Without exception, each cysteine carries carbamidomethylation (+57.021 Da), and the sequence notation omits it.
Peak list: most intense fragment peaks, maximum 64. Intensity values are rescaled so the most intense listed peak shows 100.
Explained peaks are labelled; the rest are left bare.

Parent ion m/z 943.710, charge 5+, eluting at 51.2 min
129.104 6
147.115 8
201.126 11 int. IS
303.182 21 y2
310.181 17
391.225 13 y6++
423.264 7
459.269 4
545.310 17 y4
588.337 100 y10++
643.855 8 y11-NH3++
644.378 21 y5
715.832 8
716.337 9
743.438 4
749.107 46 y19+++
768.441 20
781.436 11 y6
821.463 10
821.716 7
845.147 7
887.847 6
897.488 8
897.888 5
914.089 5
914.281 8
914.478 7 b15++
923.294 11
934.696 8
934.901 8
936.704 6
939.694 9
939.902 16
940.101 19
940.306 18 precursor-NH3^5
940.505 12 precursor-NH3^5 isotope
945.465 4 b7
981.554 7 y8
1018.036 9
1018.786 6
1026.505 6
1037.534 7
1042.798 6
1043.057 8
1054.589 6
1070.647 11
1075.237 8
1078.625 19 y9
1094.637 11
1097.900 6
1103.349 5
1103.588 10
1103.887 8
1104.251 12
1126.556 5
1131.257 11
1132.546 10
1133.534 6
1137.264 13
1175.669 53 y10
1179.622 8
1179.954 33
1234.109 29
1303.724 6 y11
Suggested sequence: [Acetyl]-M[Oxidation]NRICVLDVDLQGVRNIKATDLRPIYISVQPPSLHVLEQR
Probability: 0.90
Alternatives: none
Modifications: acetylation on the N-terminus and oxidation on M1
Matched intensity: 45%
Bonds covered: 11 of 39
Protein match: Guanylate kinase (GUK1, Q16774)
Position in protein: 94-133
Observed mass: 4713.514 Da

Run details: The sample originates from Homo sapiens. Dissociation method: HCD.